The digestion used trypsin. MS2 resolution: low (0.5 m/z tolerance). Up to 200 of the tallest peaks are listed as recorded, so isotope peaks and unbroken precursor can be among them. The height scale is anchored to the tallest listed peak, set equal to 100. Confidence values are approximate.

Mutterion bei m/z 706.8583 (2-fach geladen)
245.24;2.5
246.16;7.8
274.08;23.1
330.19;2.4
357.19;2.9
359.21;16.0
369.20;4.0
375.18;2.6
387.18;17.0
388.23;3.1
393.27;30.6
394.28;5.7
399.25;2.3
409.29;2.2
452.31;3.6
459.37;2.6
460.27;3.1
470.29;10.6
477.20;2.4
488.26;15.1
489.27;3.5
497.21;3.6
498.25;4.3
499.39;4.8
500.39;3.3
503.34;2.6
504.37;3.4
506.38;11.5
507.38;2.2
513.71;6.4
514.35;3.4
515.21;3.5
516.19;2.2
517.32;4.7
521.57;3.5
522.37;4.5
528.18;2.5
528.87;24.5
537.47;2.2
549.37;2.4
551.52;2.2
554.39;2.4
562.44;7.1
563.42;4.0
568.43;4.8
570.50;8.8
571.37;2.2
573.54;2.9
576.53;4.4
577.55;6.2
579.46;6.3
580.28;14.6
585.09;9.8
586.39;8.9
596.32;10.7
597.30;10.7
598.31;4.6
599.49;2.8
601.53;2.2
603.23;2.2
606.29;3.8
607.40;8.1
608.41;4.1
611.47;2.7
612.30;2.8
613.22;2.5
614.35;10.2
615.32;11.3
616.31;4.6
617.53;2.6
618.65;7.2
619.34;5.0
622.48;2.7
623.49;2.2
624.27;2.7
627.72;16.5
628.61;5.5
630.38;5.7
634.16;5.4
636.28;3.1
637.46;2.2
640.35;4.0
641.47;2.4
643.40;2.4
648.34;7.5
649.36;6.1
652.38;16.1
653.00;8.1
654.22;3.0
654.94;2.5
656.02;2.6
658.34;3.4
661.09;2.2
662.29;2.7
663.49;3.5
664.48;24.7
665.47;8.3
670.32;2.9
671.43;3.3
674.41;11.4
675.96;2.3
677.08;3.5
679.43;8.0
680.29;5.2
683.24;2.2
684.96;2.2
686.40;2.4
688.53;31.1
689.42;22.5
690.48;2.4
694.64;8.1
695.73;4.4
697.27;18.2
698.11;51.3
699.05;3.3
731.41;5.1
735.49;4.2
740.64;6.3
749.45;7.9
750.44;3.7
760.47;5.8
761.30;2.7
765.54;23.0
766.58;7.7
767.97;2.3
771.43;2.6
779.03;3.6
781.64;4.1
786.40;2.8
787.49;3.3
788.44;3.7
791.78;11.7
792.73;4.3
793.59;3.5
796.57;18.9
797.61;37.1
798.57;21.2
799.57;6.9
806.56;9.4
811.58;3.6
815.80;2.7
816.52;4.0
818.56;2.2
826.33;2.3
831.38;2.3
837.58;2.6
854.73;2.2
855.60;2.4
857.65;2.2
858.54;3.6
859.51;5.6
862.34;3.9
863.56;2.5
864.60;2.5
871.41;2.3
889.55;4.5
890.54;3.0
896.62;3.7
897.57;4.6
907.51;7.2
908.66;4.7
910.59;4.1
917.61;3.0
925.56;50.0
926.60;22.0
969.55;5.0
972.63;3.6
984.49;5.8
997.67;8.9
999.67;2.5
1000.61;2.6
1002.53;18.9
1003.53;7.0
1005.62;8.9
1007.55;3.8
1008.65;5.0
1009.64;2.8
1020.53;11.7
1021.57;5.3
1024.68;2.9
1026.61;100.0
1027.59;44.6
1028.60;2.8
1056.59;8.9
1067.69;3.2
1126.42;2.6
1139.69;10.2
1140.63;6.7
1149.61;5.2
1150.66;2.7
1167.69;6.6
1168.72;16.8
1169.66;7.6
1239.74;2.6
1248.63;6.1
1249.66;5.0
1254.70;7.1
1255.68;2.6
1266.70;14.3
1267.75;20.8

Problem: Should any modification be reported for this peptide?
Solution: Yes, the peptide carries carbamidomethylation on C6.

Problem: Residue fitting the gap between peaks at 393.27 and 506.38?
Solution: The observed gap, 113.11, agrees with the residue mass of leucine or isoleucine (L/I), 113.08.

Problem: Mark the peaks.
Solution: {"393.27": "y3 +FVK", "506.38": "y4 +I", "607.40": "y5 +T", "664.48": "y6 +G", "765.54": "y7 +T", "925.56": "y8 +C(+57.02)", "1026.61": "y9 +T", "1139.69": "y10 +I", "570.50": "y10++", "1254.70": "y11 +D", "274.08": "b3 +SAD", "387.18": "b4 +I", "488.26": "b5 +T", "648.34": "b6 +C(+57.02)", "749.45": "b7 +T", "1020.53": "b10 +GTI", "1266.70": "b12 +FV", "369.20": "b4-H2O", "470.29": "b5-H2O", "1002.53": "b10-H2O", "1149.61": "b11-H2O", "1248.63": "b12-H2O", "359.21": "a4", "460.27": "a5", "698.11": "precursor-H2O++", "388.23": "b4 isotope", "394.28": "y3 isotope", "507.38": "y4 isotope", "608.41": "y5 isotope", "665.47": "y6 isotope", "750.44": "b7 isotope", "766.58": "y7 isotope", "926.60": "y8 isotope", "1003.53": "b10-H2O isotope", "1021.57": "b10 isotope", "1027.59": "y9 isotope", "1140.63": "y10 isotope", "1150.66": "b11-H2O isotope", "1249.66": "b12-H2O isotope", "1255.68": "y11 isotope"}

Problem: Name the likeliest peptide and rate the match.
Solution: SADITC(+57.02)TGTIFVK
Confidence: 99%